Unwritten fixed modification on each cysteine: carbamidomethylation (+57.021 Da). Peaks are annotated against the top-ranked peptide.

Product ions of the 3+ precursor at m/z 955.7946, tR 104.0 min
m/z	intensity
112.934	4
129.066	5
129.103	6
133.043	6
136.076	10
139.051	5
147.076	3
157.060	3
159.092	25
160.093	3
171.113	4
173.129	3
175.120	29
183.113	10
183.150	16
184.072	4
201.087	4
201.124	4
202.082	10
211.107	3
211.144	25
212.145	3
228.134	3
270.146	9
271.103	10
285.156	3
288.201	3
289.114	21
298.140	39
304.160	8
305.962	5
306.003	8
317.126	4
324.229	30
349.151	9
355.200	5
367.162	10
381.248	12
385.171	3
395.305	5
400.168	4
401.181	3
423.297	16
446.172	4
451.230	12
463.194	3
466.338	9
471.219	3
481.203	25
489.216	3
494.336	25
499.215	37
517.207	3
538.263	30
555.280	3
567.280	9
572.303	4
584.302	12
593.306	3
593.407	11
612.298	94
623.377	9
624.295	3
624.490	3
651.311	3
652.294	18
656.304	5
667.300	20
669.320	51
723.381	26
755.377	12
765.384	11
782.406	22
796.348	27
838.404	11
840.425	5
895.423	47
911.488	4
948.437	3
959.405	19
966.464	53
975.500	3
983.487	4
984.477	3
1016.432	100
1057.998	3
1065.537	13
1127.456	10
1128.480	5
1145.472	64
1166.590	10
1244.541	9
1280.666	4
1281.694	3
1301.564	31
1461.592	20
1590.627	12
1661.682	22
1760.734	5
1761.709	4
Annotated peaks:
175.12 → y1 +R
304.16 → y2 +E
451.23 → y3 +F
538.26 → y4 +S
667.30 → y5 +E
796.35 → y6 +E
959.41 → y7 +Y
1016.43 → y8 +G
1145.47 → y9 +E
1244.54 → y10 +V
1301.56 → y11 +G
1461.59 → y12 +C
1590.63 → y13 +E
1661.68 → y14 +A
1760.73 → y15 +V
211.11 → b2 +(pyro)-QV
298.14 → b3 +S
385.17 → b4 +S
499.22 → b5 +N
612.30 → b6 +I
669.32 → b7 +G
782.41 → b8 +L
1127.46 → y9-H2O
367.16 → b4-H2O
481.20 → b5-H2O
651.31 → b7-H2O
652.29 → b7-NH3
765.38 → b8-NH3
183.11 → a2
270.15 → a3
471.22 → a5
584.30 → a6
171.11 → internal IG
183.15 → internal LP-CO
184.07 → internal SN-H2O
201.09 → internal AE
202.08 → internal SN
211.14 → internal LP
228.13 → internal NI
271.10 → internal SSN-H2O
285.16 → internal NIG
289.11 → internal SSN
317.13 → internal CGV
324.23 → internal LPL
381.25 → internal IGLP
423.30 → internal PLLV
446.17 → internal ECGV
494.34 → internal PLLVA
623.38 → internal PLLVAE
133.04 → imm. C(cam)
136.08 → imm. Y
212.15 → internal LP isotope
Candidate peptides:
  (pyro)-QVSSNIGLPLLVAECGVEGYEESFER | 99%
Calculated monoisotopic mass: 2864.3538 Da
Precursor mass error: +2.8 ppm
Explained intensity: 72%
Backbone bonds with an ion: 22 of 25
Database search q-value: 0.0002
Precursor neutral mass: 2864.362 Da

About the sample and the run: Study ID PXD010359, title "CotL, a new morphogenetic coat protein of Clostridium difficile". The sample was obtained from Clostridioides difficile 630. Sample conditions: strain: 630; material: spores; extract: total spore proteins, urea 8 M. Proteins were subjected to digestion with trypsin. Acquisition details: instrument Q Exactive HF, fragmentation HCD.